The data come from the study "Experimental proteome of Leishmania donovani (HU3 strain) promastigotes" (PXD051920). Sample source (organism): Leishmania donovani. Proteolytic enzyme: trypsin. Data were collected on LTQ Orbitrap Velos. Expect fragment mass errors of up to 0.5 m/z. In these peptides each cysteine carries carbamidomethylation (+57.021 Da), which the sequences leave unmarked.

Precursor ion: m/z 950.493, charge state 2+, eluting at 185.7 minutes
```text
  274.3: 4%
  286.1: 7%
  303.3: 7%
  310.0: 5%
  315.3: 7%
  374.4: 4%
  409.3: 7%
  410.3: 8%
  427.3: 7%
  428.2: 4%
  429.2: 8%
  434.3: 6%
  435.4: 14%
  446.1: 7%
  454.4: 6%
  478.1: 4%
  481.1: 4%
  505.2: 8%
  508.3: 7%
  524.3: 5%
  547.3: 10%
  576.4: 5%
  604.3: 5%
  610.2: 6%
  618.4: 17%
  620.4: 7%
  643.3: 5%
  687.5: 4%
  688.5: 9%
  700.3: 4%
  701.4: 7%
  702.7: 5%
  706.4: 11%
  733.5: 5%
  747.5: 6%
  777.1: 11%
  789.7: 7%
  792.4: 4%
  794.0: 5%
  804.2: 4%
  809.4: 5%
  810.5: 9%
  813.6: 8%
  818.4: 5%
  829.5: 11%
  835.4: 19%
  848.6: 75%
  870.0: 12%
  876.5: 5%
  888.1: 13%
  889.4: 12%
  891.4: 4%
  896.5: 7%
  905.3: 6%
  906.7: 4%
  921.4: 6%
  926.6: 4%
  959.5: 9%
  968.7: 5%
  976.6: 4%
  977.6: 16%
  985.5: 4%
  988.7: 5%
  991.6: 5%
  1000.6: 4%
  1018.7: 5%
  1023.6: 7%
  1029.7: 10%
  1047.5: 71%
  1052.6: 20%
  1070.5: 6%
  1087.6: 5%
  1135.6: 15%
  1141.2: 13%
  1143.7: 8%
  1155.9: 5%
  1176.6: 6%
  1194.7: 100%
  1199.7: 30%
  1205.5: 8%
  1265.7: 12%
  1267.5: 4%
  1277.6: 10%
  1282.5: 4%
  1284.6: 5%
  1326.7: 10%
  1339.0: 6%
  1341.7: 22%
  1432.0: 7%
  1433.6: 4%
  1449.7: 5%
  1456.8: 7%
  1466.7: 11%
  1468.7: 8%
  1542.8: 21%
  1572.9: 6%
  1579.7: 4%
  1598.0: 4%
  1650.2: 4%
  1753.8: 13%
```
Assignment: ILMSNFFAQTEALMVGK, high, 99%
Modifications: none; Elemental formula: C86H138N20O24S2; Backbone bonds with an ion: 12 of 16; Protein: Glucose-6-phosphate isomerase (pgi, Q3C164); Protein positions: 474-490; Species: Leishmania donovani; Order not shown by the fragments: I1-M3, S4-N5, V15-G16
Peak identities: 303.3 is y3, 434.3 is y4, 547.3 is y5, 618.4 is y6, 747.5 is y7, 848.6 is y8, 976.6 is y9, 1047.5 is y10, 524.3 is y10++, 1194.7 is y11, 1341.7 is y12, 1542.8 is y14, 706.4 is b6, 1052.6 is b9, 1282.5 is b11, 1466.7 is b13, 1753.8 is b16, 959.5 is y9-NH3, 1176.6 is y11-H2O, 427.3 is b4-H2O, 835.4 is b7-H2O, 1135.6 is b10-H2O, 1265.7 is b11-NH3, 1449.7 is b13-NH3, 1579.7 is b14-H2O, 896.5 is a8